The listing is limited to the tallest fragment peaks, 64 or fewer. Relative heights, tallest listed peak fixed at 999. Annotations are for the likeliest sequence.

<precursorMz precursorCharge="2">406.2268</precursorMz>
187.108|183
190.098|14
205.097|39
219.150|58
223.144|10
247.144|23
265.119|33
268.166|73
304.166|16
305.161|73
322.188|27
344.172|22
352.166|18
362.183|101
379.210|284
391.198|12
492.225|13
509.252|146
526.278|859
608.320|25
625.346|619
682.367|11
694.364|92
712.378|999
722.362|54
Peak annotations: 322.188 y2 +FR, 379.210 y3 +G, 526.278 y4 +F, 625.346 y5 +V, 712.378 y6 +S, 187.108 b2 +VS, 305.161 y2-17, 362.183 y3-17, 509.252 y4-17, 608.320 y5-17, 694.364 y6-18, 268.166 b3-18, 205.097 internal FG, 219.150 internal VF-28, 247.144 internal VF, 304.166 internal VFG, 352.166 internal FGF, 391.198 internal SVFG
Plausible peptides:
1) VSVFGFR (very high)
Modified residues: none | Chemical formula: C39H58N10O9 | Theoretical neutral mass: 810.4388 Da | Explained intensity: 96% | Protein: Small ribosomal subunit protein eS24A (RPS24A, P0CX31) | Specificity: one end was not made by the enzyme

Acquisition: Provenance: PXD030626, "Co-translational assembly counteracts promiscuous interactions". The sample was sourced from Saccharomyces cerevisiae. Experimental condition: material: affinity pull-down eluate. Proteins were digested with trypsin. MS used: Orbitrap Fusion Lumos. Multiply charged fragments may be listed at their singly charged m/z, since the data were charge-deconvoluted.